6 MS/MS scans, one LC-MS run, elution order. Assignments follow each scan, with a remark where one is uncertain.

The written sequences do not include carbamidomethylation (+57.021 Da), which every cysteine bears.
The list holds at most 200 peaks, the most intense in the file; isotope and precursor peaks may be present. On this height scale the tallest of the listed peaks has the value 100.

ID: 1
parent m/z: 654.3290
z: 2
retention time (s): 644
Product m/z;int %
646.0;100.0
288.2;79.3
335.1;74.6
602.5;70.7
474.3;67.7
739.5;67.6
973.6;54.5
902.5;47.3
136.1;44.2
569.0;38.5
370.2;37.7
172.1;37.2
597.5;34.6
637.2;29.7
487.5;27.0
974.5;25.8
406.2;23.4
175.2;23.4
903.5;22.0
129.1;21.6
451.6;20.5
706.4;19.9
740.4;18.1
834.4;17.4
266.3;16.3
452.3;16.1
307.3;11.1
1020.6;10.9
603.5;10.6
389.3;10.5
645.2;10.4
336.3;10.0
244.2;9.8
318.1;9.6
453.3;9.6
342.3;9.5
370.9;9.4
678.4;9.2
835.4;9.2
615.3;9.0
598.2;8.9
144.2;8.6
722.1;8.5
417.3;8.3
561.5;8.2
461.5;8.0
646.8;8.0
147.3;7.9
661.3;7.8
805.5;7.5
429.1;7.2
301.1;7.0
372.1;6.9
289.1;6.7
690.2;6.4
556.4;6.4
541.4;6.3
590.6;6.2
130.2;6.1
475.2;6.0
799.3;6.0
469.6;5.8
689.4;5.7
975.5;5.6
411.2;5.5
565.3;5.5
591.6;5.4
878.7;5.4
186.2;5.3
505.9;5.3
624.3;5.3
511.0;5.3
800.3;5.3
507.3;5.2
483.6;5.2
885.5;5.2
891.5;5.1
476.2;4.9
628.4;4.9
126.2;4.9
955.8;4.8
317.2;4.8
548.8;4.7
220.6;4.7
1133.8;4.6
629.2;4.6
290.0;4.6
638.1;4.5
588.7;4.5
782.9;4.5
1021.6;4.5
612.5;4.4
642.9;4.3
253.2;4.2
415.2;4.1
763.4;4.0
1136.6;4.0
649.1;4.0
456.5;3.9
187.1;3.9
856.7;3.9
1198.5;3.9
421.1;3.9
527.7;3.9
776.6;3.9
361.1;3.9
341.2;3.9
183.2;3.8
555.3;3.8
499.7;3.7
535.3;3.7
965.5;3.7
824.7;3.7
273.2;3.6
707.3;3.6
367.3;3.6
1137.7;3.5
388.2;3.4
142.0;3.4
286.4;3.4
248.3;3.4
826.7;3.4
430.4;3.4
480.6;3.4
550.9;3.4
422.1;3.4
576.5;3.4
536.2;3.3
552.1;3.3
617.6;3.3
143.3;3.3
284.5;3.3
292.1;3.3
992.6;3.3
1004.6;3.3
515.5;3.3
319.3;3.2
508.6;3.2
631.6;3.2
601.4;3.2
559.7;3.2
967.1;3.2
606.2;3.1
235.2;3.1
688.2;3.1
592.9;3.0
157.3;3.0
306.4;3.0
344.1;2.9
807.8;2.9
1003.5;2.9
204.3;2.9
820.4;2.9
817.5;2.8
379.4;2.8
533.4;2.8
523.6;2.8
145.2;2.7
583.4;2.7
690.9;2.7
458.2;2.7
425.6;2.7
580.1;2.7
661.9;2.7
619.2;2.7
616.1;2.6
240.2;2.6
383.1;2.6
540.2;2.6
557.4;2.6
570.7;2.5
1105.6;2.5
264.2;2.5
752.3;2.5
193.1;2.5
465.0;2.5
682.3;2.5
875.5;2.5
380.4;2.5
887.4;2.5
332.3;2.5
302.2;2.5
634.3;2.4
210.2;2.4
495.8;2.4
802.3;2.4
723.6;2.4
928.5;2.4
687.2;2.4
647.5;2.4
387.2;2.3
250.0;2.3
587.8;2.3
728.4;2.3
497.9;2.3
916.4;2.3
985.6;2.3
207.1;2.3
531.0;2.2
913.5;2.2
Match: NGYAYHKGELR
Estimated confidence: 0.99
Fragment assignments: y1 (175.2), y2 (288.2), y3 (417.3), y4 (474.3), y5 (602.5), y6 (739.5), y6²⁺ (370.2), y7 (902.5), y8 (973.6), y8²⁺ (487.5), y9 (1136.6), y9²⁺ (569.0), y10²⁺ (597.5), b2 (172.1), b3 (335.1), b4 (406.2), b6 (706.4), b7 (834.4), b8 (891.5), b9 (1020.6), b3-NH3 (318.1), b4-H2O (388.2), b4-NH3 (389.3), b9-NH3 (1003.5), a2 (144.2), a3 (307.3), precursor-H2O²⁺ (645.2), imm(Y) (136.1), y4 isotope (475.2), y5 isotope (603.5), b6 isotope (707.3), y6 isotope (740.4), b7 isotope (835.4), y7 isotope (903.5), y8 isotope (974.5), b9 isotope (1021.6), y9 isotope (1137.7)

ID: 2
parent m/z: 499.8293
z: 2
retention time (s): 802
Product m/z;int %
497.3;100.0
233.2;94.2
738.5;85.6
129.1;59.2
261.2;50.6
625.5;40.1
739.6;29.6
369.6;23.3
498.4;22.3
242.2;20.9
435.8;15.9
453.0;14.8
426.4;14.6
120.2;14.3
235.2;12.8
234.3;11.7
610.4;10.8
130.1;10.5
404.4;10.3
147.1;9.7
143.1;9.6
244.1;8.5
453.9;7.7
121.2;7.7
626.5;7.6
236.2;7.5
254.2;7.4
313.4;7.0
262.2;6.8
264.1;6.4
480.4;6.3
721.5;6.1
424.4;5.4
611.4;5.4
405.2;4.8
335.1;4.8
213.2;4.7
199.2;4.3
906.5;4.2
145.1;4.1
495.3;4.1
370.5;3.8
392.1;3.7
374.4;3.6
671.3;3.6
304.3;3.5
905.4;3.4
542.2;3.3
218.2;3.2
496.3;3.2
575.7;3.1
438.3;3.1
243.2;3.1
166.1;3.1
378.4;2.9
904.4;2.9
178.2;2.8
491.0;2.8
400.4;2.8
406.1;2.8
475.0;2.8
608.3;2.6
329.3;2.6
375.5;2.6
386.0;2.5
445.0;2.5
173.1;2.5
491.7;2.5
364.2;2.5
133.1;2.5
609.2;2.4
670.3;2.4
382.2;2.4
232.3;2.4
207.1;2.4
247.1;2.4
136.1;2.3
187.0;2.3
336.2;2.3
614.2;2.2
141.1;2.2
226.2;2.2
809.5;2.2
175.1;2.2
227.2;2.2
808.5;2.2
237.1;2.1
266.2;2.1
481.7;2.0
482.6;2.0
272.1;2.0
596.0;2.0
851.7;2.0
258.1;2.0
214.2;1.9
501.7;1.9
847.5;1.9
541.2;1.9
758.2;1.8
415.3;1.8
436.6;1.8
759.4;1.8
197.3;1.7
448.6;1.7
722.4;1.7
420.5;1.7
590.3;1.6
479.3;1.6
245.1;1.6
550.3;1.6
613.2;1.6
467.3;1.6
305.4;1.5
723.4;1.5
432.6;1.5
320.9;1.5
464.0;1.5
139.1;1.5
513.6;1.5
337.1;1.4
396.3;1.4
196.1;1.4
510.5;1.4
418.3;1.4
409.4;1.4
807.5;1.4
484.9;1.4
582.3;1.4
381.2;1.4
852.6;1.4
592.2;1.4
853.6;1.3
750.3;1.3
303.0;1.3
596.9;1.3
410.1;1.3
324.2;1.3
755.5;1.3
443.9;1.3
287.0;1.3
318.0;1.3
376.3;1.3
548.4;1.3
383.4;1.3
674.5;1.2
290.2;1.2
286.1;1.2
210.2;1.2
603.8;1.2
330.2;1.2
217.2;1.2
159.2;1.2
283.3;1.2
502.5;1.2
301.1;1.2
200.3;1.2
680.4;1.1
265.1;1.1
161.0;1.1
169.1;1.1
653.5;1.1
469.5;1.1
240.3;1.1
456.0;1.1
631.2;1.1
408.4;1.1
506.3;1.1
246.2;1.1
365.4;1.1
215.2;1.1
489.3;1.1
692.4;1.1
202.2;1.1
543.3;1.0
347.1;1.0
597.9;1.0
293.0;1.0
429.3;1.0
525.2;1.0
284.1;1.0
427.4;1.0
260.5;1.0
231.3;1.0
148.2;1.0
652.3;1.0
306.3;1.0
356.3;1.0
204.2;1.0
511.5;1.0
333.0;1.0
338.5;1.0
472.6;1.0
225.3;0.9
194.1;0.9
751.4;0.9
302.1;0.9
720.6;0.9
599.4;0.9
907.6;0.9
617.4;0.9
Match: FILKPRPK
Estimated confidence: 0.99
Fragment assignments: y1 (147.1), y2 (244.1), y4 (497.3), y5 (625.5), y6 (738.5), y7²⁺ (426.4), b2 (261.2), y1-H2O (129.1), y3-H2O (382.2), a2 (233.2), y4 isotope (498.4), y5 isotope (626.5), y6 isotope (739.6)

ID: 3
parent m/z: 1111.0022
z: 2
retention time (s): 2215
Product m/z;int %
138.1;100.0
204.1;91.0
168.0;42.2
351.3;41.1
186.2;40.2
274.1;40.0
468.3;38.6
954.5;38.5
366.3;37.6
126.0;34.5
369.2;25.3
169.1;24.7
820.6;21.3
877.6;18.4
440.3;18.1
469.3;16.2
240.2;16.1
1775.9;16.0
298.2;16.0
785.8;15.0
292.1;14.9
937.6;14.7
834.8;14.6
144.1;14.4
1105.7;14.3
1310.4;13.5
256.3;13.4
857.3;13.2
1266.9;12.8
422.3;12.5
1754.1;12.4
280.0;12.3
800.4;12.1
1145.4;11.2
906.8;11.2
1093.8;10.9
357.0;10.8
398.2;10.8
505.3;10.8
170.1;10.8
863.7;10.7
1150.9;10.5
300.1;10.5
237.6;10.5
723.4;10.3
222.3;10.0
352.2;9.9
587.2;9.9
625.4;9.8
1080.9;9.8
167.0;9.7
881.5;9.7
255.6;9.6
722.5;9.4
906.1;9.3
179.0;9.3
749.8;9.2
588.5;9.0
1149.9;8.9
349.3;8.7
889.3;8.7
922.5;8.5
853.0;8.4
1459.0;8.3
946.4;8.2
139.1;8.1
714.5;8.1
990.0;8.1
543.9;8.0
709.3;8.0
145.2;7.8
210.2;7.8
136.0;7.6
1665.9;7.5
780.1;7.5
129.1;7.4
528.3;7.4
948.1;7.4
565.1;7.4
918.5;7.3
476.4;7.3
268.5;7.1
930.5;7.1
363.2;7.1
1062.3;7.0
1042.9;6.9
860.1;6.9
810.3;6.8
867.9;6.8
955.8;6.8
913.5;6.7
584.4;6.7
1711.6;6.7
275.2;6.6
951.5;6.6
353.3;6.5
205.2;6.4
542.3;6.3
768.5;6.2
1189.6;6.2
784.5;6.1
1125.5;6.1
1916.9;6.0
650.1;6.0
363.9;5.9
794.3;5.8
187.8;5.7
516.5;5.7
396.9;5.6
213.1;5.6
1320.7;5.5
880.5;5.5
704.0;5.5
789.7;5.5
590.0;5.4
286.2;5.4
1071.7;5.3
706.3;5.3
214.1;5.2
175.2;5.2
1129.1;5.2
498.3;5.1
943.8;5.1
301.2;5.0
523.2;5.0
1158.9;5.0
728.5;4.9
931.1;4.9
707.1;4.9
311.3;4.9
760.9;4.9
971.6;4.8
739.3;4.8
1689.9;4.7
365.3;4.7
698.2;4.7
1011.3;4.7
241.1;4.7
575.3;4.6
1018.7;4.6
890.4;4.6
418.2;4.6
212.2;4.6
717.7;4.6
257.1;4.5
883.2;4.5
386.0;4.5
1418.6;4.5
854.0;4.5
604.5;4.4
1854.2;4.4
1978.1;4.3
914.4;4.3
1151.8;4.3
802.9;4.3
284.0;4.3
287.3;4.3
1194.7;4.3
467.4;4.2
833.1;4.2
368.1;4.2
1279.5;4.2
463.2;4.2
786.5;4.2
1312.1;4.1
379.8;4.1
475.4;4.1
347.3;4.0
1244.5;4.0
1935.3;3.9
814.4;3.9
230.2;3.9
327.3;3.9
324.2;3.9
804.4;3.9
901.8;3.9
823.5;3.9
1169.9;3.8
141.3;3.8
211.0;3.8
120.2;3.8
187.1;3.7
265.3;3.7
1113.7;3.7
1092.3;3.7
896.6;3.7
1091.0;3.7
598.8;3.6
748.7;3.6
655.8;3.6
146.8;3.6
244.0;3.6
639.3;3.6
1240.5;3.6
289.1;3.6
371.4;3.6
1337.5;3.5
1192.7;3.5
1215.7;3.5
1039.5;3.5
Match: EAPAVPSAPPSYEEATSGEGM[+15.9949]K
Estimated confidence: 0.85
Next best: none of these (confidence 0.15)
Fragment assignments: y3 (351.3), y14²⁺ (749.8), y17²⁺ (877.6), b3 (298.2), b4 (369.2), b5 (468.3), b8 (723.4), b9 (820.6), y1-H2O (129.1), y4-NH3 (463.2), a5 (440.3), imm(Y) (136.0), y3 isotope (352.2), b5 isotope (469.3)

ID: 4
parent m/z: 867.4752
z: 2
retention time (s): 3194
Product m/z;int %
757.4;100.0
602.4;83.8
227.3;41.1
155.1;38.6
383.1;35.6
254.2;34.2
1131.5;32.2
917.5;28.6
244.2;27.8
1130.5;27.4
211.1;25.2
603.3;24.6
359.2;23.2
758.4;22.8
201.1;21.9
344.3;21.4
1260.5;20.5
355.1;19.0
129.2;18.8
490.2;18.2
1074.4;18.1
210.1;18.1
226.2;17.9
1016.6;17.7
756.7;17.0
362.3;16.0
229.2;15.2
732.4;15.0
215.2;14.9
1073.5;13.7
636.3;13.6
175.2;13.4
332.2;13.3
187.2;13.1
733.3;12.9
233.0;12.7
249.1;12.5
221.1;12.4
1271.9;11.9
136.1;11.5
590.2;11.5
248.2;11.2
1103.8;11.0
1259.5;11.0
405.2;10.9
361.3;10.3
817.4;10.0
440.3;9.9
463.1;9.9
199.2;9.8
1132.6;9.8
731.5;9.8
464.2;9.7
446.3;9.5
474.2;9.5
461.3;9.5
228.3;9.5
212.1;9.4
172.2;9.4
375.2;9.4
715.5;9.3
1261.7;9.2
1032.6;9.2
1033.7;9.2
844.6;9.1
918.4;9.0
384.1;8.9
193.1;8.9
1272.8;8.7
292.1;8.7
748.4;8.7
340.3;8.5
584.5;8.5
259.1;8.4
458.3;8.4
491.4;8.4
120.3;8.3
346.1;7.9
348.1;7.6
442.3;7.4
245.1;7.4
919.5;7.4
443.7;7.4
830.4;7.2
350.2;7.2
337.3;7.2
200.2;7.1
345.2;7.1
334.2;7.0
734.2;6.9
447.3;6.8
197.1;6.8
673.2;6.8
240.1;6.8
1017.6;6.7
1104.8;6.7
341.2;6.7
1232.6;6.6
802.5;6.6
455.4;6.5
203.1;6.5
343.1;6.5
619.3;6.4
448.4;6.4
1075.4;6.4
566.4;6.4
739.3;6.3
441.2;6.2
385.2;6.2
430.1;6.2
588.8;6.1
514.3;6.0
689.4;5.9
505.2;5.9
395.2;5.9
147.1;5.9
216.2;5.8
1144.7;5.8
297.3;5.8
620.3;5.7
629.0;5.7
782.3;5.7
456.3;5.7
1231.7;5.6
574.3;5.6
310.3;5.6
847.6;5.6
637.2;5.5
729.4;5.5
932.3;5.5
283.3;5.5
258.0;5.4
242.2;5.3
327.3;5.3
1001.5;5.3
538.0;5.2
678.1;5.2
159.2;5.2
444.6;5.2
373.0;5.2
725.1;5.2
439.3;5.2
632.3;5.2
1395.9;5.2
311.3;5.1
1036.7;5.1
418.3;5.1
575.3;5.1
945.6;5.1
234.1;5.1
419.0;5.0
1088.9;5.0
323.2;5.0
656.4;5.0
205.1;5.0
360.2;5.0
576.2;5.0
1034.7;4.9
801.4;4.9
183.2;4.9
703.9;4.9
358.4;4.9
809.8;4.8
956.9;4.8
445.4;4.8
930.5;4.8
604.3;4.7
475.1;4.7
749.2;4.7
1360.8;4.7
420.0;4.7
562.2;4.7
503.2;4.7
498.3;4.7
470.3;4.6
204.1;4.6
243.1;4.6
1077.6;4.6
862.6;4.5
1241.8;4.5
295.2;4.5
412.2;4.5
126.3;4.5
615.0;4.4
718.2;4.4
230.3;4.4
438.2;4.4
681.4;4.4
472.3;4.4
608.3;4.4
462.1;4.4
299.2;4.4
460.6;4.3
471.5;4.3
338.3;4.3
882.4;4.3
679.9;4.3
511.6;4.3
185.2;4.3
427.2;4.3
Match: DIDNIFVKSLQSVQK
Estimated confidence: 0.70
Next best: none of these (confidence 0.30)
Fragment assignments: y1 (147.1), y4 (461.3), y8 (917.5), y9 (1016.6), b2 (229.2), b3 (344.3), b4 (458.3), b6 (718.2), b7 (817.4), b9 (1032.6), b12 (1360.8), b2-H2O (211.1), a2 (201.1), y8 isotope (918.4), y9 isotope (1017.6)

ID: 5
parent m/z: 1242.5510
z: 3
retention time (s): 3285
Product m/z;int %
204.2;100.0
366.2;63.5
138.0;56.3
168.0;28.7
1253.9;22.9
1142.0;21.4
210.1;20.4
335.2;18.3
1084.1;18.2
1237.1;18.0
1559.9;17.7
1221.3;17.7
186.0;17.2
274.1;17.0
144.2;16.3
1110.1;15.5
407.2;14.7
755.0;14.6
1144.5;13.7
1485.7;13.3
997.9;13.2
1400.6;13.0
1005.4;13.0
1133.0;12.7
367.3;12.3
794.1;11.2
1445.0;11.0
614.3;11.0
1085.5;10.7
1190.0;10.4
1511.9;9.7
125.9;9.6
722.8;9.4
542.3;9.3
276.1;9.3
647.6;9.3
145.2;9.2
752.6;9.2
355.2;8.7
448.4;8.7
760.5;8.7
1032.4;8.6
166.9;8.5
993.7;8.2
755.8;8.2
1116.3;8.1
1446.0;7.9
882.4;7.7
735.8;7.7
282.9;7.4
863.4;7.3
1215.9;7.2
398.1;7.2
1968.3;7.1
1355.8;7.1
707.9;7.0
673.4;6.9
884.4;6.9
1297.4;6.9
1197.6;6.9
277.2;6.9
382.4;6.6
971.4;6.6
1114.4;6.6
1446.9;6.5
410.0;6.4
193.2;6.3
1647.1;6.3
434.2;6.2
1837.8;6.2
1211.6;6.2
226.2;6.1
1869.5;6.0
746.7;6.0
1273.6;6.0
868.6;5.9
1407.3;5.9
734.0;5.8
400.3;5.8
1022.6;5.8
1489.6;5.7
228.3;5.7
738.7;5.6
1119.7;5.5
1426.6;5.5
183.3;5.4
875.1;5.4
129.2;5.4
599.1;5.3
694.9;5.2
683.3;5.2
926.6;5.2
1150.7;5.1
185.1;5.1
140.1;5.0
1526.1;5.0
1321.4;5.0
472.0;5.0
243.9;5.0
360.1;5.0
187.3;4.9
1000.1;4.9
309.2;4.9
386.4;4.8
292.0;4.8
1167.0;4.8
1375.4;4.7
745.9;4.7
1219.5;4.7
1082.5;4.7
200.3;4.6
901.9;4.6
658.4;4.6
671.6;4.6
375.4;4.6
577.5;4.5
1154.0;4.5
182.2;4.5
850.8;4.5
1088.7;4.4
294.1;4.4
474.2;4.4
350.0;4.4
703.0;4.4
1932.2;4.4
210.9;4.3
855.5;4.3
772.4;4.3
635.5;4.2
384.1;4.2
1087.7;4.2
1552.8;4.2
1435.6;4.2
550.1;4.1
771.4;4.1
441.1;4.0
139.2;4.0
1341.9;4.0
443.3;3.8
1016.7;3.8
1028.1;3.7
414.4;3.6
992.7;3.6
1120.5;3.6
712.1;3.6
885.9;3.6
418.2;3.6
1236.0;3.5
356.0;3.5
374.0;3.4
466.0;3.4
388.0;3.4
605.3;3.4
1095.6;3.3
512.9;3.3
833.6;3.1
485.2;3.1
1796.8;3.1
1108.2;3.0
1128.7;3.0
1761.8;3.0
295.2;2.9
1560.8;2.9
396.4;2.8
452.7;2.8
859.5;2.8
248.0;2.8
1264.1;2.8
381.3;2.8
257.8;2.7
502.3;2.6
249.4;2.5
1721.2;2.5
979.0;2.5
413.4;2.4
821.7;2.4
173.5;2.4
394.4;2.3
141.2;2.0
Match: RKEAEGTEEGGEEEDDEEM[+15.9949]DPQTIDSLIELSTK
Estimated confidence: 0.90
Fragment assignments: y3 (335.2), y3²⁺ (168.0), y4 (448.4), y9 (1005.4), y11 (1219.5), y13 (1445.0), y14 (1559.9), b4 (485.2), b5 (614.3), b7 (772.4), b11 (1144.5), b12 (1273.6), b16 (1761.8), b19²⁺ (1084.1), b21²⁺ (1190.0), b21³⁺ (794.1), b22²⁺ (1253.9), y13 isotope (1446.0), y14 isotope (1560.8)

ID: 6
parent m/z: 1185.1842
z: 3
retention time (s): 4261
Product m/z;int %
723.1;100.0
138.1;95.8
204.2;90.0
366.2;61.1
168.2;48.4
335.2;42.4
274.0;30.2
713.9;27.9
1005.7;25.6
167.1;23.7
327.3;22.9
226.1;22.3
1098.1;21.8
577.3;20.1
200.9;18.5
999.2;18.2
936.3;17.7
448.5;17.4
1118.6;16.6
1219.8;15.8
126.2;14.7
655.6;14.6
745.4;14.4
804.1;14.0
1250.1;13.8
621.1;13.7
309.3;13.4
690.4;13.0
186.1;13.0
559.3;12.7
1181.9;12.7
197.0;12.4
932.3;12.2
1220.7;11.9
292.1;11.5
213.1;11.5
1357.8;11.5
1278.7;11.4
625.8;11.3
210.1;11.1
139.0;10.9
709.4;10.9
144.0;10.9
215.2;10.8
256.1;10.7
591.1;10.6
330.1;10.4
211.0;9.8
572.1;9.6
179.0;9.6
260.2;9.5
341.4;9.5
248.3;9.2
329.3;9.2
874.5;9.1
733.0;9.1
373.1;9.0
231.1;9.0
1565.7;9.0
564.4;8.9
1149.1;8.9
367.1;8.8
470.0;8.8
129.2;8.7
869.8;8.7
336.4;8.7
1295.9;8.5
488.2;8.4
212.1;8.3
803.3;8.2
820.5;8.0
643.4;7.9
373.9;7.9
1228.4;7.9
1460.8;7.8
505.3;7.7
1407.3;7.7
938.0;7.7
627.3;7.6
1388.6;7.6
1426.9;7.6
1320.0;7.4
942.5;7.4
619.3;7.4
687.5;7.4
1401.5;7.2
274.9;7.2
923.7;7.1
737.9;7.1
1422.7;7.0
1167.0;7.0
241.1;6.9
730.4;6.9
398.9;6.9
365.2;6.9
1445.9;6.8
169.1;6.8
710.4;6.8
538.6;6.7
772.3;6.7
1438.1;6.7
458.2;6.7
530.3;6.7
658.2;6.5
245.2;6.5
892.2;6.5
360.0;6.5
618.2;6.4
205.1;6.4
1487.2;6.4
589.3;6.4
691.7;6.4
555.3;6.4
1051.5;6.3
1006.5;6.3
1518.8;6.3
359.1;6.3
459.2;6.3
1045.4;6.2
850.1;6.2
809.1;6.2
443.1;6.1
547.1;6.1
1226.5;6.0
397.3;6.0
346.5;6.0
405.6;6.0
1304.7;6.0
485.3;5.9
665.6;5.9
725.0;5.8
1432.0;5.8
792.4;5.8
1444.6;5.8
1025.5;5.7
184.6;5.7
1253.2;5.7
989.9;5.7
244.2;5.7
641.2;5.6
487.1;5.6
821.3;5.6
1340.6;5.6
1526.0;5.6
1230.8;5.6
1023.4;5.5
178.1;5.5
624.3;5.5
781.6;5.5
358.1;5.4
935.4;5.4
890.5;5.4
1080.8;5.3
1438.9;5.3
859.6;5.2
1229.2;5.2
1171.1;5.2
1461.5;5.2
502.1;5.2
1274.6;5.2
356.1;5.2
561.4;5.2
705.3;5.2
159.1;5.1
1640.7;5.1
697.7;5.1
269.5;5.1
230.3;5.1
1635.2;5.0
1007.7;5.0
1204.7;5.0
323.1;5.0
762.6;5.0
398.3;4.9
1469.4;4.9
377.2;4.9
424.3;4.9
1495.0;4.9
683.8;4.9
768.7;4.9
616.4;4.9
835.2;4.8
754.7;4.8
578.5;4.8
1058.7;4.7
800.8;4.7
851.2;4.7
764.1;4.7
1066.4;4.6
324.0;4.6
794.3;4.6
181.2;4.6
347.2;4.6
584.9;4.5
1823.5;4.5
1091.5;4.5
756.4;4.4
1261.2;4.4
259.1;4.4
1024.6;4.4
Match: KEAEGTEEGGEEEDDEEMDPQTIDSLIELSTK
Estimated confidence: 0.99
Fragment assignments: y2 (248.3), y3 (335.2), y3²⁺ (168.2), y4 (448.5), y5 (577.3), y6 (690.4), y8 (890.5), y9 (1005.7), y10 (1118.6), y11 (1219.8), y13²⁺ (723.1), b3 (329.3), b4 (458.2), b6 (616.4), b7 (745.4), b8 (874.5), b17²⁺ (932.3), y1-H2O (129.2), y2-NH3 (231.1), b11²⁺ or y5-H2O (559.3), b15²⁺ or y7 (803.3), y5 isotope (578.5), y9 isotope (1006.5), y11 isotope (1220.7)

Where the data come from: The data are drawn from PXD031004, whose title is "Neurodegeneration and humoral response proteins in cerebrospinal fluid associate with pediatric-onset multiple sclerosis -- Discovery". Biological source: Homo sapiens. Experimental condition: material: cerebrospinal fluid; time: first demyelinating attack. The proteins were cleaved with trypsin. What were the spectra measured on? Orbitrap Fusion. Low-resolution MS/MS; allow 0.5 m/z on fragment masses.